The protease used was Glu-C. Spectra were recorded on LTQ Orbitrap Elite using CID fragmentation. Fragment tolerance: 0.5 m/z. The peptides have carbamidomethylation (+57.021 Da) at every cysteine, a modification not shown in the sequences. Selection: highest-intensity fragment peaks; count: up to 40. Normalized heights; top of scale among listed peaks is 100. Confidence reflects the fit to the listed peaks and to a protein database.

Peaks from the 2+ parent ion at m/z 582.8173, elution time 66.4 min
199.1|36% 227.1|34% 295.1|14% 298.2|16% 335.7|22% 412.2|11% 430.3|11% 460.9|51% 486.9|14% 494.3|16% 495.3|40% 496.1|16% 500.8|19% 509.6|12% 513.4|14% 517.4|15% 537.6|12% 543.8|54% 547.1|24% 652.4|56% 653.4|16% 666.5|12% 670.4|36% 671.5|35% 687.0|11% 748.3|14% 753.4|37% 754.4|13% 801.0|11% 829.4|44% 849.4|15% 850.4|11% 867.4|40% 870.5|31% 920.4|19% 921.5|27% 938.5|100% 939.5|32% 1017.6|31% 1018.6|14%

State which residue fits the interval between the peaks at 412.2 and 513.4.
Observed 101.2, residue mass 101.0, matched to threonine (T).

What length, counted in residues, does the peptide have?
Number of residues: 11.

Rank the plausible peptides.
* LLANTSAKAFE - 0.99

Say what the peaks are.
y2 at 295.1; y4 at 494.3; y6 at 652.4; y7 at 753.4; y8 at 867.4; y9 at 938.5; b2 at 227.1; b3 at 298.2; b4 at 412.2; b5 at 513.4; b9 at 870.5; b10 at 1017.6; y8-18 at 849.4; y9-18 at 920.4; y9-17 at 921.5; y10-18^2 at 517.4; b5-18 at 495.3; a2 at 199.1; b5-18 iso1 at 496.1; y7 iso1 at 754.4; y9 iso1 at 939.5; b10 iso1 at 1018.6

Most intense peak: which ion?
Peak at m/z 938.5, assigned y9: the last 9 residues (ANTSAKAFE), charge 1+.

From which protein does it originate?
Brefeldin A resistance protein (hba1, Q09146), residues 222 to 232.